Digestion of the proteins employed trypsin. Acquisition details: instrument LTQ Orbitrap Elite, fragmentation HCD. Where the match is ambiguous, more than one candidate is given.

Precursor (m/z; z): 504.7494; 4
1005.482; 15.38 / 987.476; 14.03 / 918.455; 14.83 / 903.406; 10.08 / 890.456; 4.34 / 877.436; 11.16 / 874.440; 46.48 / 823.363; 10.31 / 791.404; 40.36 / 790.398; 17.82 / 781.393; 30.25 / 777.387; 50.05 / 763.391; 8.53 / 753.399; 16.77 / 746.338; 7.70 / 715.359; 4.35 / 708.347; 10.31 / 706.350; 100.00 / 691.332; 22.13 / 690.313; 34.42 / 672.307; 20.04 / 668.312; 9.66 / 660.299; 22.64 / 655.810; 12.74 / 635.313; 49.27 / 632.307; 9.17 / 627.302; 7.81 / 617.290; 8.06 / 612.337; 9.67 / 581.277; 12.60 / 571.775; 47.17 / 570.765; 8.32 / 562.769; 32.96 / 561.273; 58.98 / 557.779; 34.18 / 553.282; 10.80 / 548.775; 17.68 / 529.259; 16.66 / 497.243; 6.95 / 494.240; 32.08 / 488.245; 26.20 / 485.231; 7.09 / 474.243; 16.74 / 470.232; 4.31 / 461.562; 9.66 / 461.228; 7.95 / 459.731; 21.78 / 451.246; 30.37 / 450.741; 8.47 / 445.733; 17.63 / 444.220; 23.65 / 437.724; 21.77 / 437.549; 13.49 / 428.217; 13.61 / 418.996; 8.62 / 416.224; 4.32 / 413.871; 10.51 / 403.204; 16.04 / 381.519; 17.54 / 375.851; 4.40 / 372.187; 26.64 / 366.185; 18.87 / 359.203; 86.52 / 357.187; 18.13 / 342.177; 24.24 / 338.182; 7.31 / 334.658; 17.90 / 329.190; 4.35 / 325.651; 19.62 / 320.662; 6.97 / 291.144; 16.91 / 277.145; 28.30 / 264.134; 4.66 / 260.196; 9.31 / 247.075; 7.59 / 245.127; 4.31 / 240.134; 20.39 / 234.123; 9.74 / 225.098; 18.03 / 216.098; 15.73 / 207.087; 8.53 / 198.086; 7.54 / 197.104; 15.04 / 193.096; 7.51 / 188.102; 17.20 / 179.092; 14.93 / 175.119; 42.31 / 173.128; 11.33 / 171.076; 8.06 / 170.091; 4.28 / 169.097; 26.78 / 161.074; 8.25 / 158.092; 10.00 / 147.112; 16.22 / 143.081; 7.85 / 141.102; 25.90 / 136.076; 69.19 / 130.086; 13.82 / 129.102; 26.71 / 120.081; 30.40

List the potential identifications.
RAESHSLHSHPAAFEPSR
Reliability: 99%

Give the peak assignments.
- 175.119: y1
- 359.203: y3
- 488.245: y4
- 635.313: y5
- 706.350: y6
- 777.387: y7
- 874.440: y8
- 437.724: y8²⁺
- 357.187: b3
- 444.220: b4
- 581.277: b5
- 291.144: b5²⁺
- 668.312: b6
- 334.658: b6²⁺
- 781.393: b7
- 918.455: b8
- 459.731: b8²⁺
- 1005.482: b9
- 571.775: b10²⁺
- 381.519: b10³⁺
- 413.871: b11³⁺
- 437.549: b12³⁺
- 691.332: b13²⁺
- 461.228: b13³⁺
- 158.092: y1-NH3
- 245.127: y2-NH3
- 342.177: y3-NH3
- 470.232: y4-H2O
- 497.243: y9-H2O²⁺
- 170.091: b3-H2O²⁺
- 325.651: b6-H2O²⁺
- 987.476: b9-H2O
- 494.240: b9-H2O²⁺
- 562.769: b10-H2O²⁺
- 329.190: a3
- 416.224: a4
- 553.282: a5
- 753.399: a7
- 890.456: a8
- 141.102: internal-PA-CO
- 143.081: internal-AA
- 169.097: internal-PA
- 197.104: internal-SH-CO
- 207.087: internal-SH-H2O
- 225.098: internal-SH
- 240.134: internal-PAA
- 338.182: internal-HSL
- 120.081: F immonium
- 461.562: b13³⁺ isotope

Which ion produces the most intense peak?
The peak at m/z 706.350 is y6: the last 6 residues (AFEPSR), charge 1+.